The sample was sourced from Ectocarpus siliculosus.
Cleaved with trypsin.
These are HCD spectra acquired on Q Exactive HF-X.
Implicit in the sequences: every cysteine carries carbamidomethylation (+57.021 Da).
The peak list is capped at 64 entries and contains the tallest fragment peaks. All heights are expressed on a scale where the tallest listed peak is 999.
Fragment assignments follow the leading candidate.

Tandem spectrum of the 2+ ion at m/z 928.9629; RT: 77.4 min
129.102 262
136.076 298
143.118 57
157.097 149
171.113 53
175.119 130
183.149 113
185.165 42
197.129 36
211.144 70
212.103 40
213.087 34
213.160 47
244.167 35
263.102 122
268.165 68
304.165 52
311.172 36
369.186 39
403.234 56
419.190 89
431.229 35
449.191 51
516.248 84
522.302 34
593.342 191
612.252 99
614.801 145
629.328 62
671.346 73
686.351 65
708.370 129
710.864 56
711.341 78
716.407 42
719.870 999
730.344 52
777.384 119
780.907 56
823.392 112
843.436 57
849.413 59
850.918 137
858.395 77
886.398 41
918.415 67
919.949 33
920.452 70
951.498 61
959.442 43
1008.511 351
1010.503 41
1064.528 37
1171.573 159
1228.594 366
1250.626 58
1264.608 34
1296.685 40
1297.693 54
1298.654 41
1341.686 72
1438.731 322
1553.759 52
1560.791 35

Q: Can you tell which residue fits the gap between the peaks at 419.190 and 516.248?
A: The gap equals 97.058 and corresponds to proline (P), which has a residue mass of 97.053.

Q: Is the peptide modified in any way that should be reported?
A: No, none to report.

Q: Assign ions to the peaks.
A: 719.870: y13++ | 1228.594: y11+ | 1008.511: y9+ | 1438.731: y13+ | 136.076: Y immonium | 129.102: a2+ | 593.342: y5+ | 1171.573: y10+ | 157.097: b2+ | 614.801: y11++ | 850.918: y15++ | 175.119: y1+ | 708.370: y6+ | 263.102: internal-FD | 777.384: y14++ | 183.149: internal-PL-CO | 823.392: y7+ | 419.190: b4+ | 516.248: b5+ | 671.346: y12++ | 1341.686: y12+ | 920.452: p-NH3++ | 211.144: internal-PL | 268.165: internal-PLG | 686.351: b7+ | 629.328: b6+ | 849.413: b8+ | 143.118: internal-LG-CO | 710.864: y13-H2O++ | 171.113: internal-LG | 1553.759: y14+ | 304.165: b3+ | 431.229: internal-PLGY | 522.302: y4+ | 213.087: internal-DP | 919.949: p-H2O++

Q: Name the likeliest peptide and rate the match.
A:
  GVFDPLGYGKDDASLFR 0.99

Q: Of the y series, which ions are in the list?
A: y1, y4, y5, y6, y7, y9, y10, y11, y12, y13, y14 and y15.

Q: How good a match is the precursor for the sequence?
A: Theoretical m/z 928.9625; mass error +0.4 ppm.

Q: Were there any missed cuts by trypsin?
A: The count is 1, after K10.

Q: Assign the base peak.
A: The peak at m/z 719.870 comes from y13++, that is, the last 13 residues (PLGYGKDDASLFR), charge 2+.